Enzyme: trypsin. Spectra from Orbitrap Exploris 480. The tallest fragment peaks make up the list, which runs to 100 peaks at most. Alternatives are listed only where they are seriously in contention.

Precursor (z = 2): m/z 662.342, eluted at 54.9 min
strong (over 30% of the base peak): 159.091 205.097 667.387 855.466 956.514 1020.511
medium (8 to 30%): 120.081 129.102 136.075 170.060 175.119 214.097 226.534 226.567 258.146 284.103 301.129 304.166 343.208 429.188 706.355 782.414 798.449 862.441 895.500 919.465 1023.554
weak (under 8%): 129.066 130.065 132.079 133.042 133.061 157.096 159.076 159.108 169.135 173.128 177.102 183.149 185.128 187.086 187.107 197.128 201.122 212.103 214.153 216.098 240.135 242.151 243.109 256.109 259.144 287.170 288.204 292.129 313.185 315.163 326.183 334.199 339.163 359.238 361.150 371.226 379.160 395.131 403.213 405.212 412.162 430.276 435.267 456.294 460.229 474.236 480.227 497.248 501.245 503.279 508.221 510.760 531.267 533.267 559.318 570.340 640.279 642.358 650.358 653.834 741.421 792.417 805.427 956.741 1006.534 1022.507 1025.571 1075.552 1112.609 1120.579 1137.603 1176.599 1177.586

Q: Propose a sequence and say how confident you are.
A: WNQIDPNLPAR [confident, 99%]

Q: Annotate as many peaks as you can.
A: 667.387 = y6 | 159.091 = Imm-W | 782.414 = y7 | 343.208 = y3 | 284.103 = b2-NH3 | 1023.554 = y9 | 301.129 = b2 | 895.500 = y8 | 175.119 = y1 | 429.188 = b3 | 412.162 = b3-NH3 | 1137.603 = y10 | 503.279 = y9-H2O++ | 456.294 = y4 | 650.358 = y6-NH3 | 334.199 = y6++ | 1006.534 = y9-NH3 | 326.183 = y3-NH3 | 640.279 = b5-NH3 | 653.834 = precursor-NH3++ | 1120.579 = y10-NH3 | 570.340 = y5

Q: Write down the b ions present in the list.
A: b2 and b3.